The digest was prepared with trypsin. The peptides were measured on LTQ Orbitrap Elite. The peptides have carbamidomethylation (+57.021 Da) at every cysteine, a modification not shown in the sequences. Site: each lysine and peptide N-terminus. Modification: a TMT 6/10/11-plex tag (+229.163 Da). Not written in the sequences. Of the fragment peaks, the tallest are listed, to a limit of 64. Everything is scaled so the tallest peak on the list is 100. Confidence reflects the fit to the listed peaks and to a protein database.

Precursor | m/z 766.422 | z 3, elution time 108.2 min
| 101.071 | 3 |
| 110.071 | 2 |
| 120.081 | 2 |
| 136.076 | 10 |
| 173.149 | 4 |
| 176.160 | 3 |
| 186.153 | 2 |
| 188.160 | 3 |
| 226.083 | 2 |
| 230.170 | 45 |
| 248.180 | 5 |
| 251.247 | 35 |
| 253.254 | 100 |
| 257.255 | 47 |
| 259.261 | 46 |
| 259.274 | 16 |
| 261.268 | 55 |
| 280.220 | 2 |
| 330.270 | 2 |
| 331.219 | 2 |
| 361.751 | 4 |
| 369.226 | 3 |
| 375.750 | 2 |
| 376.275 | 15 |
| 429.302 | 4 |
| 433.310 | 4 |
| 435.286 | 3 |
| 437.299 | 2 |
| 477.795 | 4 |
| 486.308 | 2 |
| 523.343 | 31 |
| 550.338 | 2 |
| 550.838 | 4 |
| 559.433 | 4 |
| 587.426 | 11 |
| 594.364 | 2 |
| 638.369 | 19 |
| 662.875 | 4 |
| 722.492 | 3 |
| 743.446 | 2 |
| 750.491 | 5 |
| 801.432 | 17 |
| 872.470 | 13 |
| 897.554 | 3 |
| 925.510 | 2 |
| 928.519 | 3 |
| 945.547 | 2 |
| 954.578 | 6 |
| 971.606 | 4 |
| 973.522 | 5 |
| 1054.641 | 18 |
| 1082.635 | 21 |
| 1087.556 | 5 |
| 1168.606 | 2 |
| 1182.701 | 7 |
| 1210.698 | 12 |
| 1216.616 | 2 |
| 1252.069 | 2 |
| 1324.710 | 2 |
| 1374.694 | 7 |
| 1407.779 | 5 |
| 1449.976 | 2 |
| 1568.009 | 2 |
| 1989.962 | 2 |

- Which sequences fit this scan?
  KYFGQQNTAYDFK - confident, 99%

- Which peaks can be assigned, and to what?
  101.071	Imm-Q
120.081	Imm-F
136.076	Imm-Y
230.170	cleaved tag
375.750	b2^2+
376.275	y1
477.795	b4^2+
523.343	y2
559.433	a1
587.426	b1
638.369	y3
662.875	b7^2+
722.492	a2
750.491	b2
801.432	y4
872.470	y5
897.554	b3
954.578	b4
973.522	y6
1054.641	a5
1082.635	b5
1087.556	y7
1182.701	a6
1210.698	b6
1407.779	b8-H2O

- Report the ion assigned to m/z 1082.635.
  At m/z 1082.635 the ion is b5, which denotes the first 5 residues (KYFGQ), charge 1+.

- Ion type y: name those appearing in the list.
  y1, y2, y3, y4, y5, y6 and y7.

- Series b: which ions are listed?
  b1, b2, b3, b4, b5, b6 and b7.